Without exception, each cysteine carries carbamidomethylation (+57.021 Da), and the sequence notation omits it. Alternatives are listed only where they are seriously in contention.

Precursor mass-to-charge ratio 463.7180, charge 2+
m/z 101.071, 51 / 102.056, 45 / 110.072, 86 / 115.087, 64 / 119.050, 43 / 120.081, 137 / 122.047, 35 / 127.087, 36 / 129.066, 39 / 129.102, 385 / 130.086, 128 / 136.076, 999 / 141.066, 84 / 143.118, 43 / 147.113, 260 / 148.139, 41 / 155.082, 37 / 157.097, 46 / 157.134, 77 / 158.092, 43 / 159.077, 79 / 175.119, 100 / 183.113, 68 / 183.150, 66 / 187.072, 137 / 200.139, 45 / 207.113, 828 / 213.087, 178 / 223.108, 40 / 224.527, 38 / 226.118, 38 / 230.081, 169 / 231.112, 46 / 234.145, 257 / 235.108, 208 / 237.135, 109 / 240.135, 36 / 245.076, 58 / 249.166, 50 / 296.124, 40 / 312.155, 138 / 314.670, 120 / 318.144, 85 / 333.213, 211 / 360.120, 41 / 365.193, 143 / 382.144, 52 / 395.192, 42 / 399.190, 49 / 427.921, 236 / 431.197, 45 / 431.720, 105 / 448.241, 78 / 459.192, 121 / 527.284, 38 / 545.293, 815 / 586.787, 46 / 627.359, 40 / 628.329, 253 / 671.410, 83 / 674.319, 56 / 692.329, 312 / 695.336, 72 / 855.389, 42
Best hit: AYM[Oxidation]PDVSK (high, 99%)
PTMs: oxidation on M3
Molecular formula: C40H63N9O14S
Precursor error: -0.1 ppm
Neutral mass: 925.421 Da
Matched peaks: {"y1+": 147.113, "y2+": 234.145, "y3+": 333.213, "y4+": 448.241, "y5+": 545.293, "y6+": 692.329, "y7+": 855.389, "b2+": 235.108, "b3+": 382.144, "y1-H2O+": 129.102, "y1-NH3+": 130.086, "y5-H2O+": 527.284, "y6-CH4SO+": 628.329, "y6-H2O+": 674.319, "b3-CH4SO+": 318.144, "a2+": 207.113, "prec-CH4SO++": 431.720, "internal PD": 213.087, "internal PDV": 312.155, "internal M[Oxidation]PD": 360.120, "internal PDVS": 399.190, "internal M[Oxidation]PDV": 459.192, "imm(Y)": 136.076}

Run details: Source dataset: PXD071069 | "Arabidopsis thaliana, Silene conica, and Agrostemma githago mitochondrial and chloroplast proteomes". Conditions of this sample: organism: Arabidopsis thaliana; strain: Col-0; material: purified chloroplasts from rosette leaves; time: about 9 weeks after sowing; medium: potting mix, short day (10 h light); extract: PreOmics iST lysis, S-trap tryptic digest. The protease used was trypsin. Which instrument and fragmentation? Q Exactive HF and HCD.